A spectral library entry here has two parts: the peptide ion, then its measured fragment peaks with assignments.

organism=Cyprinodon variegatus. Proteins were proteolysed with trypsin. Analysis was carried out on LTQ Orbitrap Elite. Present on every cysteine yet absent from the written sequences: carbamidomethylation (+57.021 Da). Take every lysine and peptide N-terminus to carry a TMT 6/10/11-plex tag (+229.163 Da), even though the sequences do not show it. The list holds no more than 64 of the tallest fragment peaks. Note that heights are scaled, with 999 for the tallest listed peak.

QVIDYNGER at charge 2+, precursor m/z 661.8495
112.087 ... 57 R-NH3 immonium
116.071 ... 71
136.076 ... 346 Y immonium
158.093 ... 175 y1-NH3
173.150 ... 85
175.119 ... 563 y1
185.165 ... 43
186.153 ... 98
187.072 ... 51
188.160 ... 51
204.111 ... 63
229.119 ... 61
230.171 ... 633 tag ion
251.103 ... 92
251.248 ... 778
253.242 ... 866
255.249 ... 999
255.261 ... 577
257.256 ... 359
257.268 ... 435
261.269 ... 364
269.125 ... 58
273.213 ... 47
287.136 ... 52 y2-NH3
301.208 ... 111
302.182 ... 71
318.124 ... 51
326.147 ... 60
328.187 ... 77 int(VID)
330.234 ... 262 a1
343.136 ... 50
344.156 ... 92 y3-NH3
358.229 ... 559 b1
361.183 ... 89 y3
401.192 ... 41
405.219 ... 133
406.187 ... 112
414.291 ... 68
429.303 ... 92 a2
457.297 ... 359 b2
458.199 ... 144 y4-NH3
475.225 ... 63 y4
513.360 ... 56
570.382 ... 116 b3
621.264 ... 65 y5-NH3
638.290 ... 708 y5
685.409 ... 662 b4
736.290 ... 48 y6-NH3
753.317 ... 118 y6
848.476 ... 65 b5
866.401 ... 155 y7
916.491 ... 48
962.506 ... 57
965.468 ... 139 y8
1021.468 ... 49
1093.510 ... 64
1147.527 ... 42
1148.536 ... 72
1150.552 ... 140
1164.560 ... 104
1165.561 ... 393
1167.573 ... 663
1321.689 ... 158
1322.692 ... 260 precursor
Reliability: 0.99

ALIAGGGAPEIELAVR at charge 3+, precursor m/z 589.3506
172.072 ... 108 int(GGG)
175.119 ... 296 y1
186.088 ... 64 int(AGG)
199.108 ... 430 int(PE-CO)
215.139 ... 92 int(EI-CO)
227.103 ... 511 int(PE)
230.170 ... 206 tag ion
243.134 ... 203 int(EI)
251.248 ... 134
255.249 ... 140
255.261 ... 138
257.161 ... 124 y2-NH3
259.274 ... 91
273.213 ... 116 a1
299.710 ... 218
301.207 ... 300 b1
326.946 ... 49
328.199 ... 71 y3-NH3
340.186 ... 109 int(PEI)
345.225 ... 103 y3
356.219 ... 56 int(IEL)
372.177 ... 47 int(EIE)
386.296 ... 135 a2
414.291 ... 912 b2
429.089 ... 262
458.309 ... 256 y4
469.228 ... 135 int(PEIE)
499.379 ... 106 a3
527.375 ... 999 b3
545.257 ... 82
587.351 ... 353 y5
598.412 ... 369 b4
635.382 ... 86
644.644 ... 46
652.424 ... 81
653.348 ... 77 int(PEIELA)
655.433 ... 412 b5
682.425 ... 62 y6-H2O
700.435 ... 652 y6
712.455 ... 410 b6
741.482 ... 118 a7
753.999 ... 52
769.476 ... 865 b7
811.232 ... 54
811.463 ... 123 y7-H2O
812.517 ... 124 a8
827.841 ... 52
829.476 ... 526 y7
840.511 ... 128 b8
926.530 ... 702 y8
1068.951 ... 52
1107.722 ... 59
1125.805 ... 59
1234.423 ... 56
1307.211 ... 57
1400.878 ... 58
1405.268 ... 51
1411.140 ... 60
1476.381 ... 55
1561.694 ... 58
1641.970 ... 68
1658.594 ... 60
1741.809 ... 63
1763.727 ... 68
Reliability: 0.99

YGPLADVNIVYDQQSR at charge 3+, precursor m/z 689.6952
116.070 ... 102
136.075 ... 212 Y immonium
153.102 ... 97
175.119 ... 219 y1
178.805 ... 82
181.381 ... 90
207.782 ... 100
230.170 ... 501 tag ion
251.247 ... 229
253.242 ... 235
255.249 ... 377
255.261 ... 266
257.089 ... 84
269.613 ... 94
274.158 ... 127
284.781 ... 82
316.259 ... 119
316.277 ... 84
375.877 ... 91
376.275 ... 187
377.916 ... 87
385.327 ... 91
393.235 ... 111 b1
407.152 ... 90
412.657 ... 89
422.038 ... 91
426.123 ... 93
429.089 ... 565
450.255 ... 575 b2
458.271 ... 88
487.176 ... 159
518.269 ... 370 y4
548.910 ... 107
564.000 ... 97
597.756 ... 101
604.680 ... 114
632.394 ... 204 a4
633.293 ... 117 y5
651.131 ... 105
660.393 ... 442 b4
731.422 ... 268 b5
795.266 ... 152
796.359 ... 419 y6
805.906 ... 122
811.443 ... 118
846.458 ... 999 b6
881.936 ... 138
944.354 ... 133
961.471 ... 125
1008.500 ... 149 y8
1019.121 ... 145
1059.561 ... 252 b8
1103.899 ... 123
1122.557 ... 125 y9
1190.835 ... 137
1194.876 ... 156
1298.143 ... 141
1623.785 ... 195
1666.193 ... 171
1673.498 ... 157
1757.362 ... 181
1786.207 ... 186
1868.642 ... 251
1945.944 ... 176
Reliability: 0.99

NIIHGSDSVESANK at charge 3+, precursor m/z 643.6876
110.071 ... 641 H immonium
159.113 ... 45
195.087 ... 93 int(HG)
203.068 ... 48 int(SD)
230.170 ... 463 tag ion
242.077 ... 37
251.248 ... 265
253.242 ... 245
255.249 ... 558
255.261 ... 298
257.256 ... 184
257.268 ... 150
259.262 ... 110
261.268 ... 104
272.089 ... 40
316.221 ... 44 a1
332.230 ... 39
340.227 ... 52
344.213 ... 260 b1
347.121 ... 49 int(GSDS)
376.276 ... 245 y1
397.147 ... 93 int(HGSD)
403.250 ... 39
412.254 ... 60
429.089 ... 287
429.302 ... 188 a2
444.495 ... 103
447.101 ... 38
457.297 ... 770 b2
489.319 ... 42
490.320 ... 194 y2
542.388 ... 70 a3
561.355 ... 167 y3
570.382 ... 999 b3
641.336 ... 38 b10 2+
648.388 ... 380 y4
679.445 ... 49 a4
707.442 ... 585 b4
759.424 ... 39 y5-H2O
764.464 ... 304 b5
777.432 ... 325 y5
851.493 ... 242 b6
867.381 ... 46
963.526 ... 56 y7
966.511 ... 818
1025.556 ... 208 a8
1035.540 ... 566 b8-H2O
1053.555 ... 244 b8
1089.357 ... 36
1126.636 ... 40
1155.301 ... 43
1195.660 ... 48
1225.826 ... 40
1232.964 ... 38
1267.655 ... 45
1295.495 ... 46
1304.627 ... 37
1431.089 ... 45
1483.932 ... 56
1666.889 ... 54
1703.934 ... 49
1730.260 ... 42
1784.140 ... 52
1840.019 ... 57
Reliability: 0.99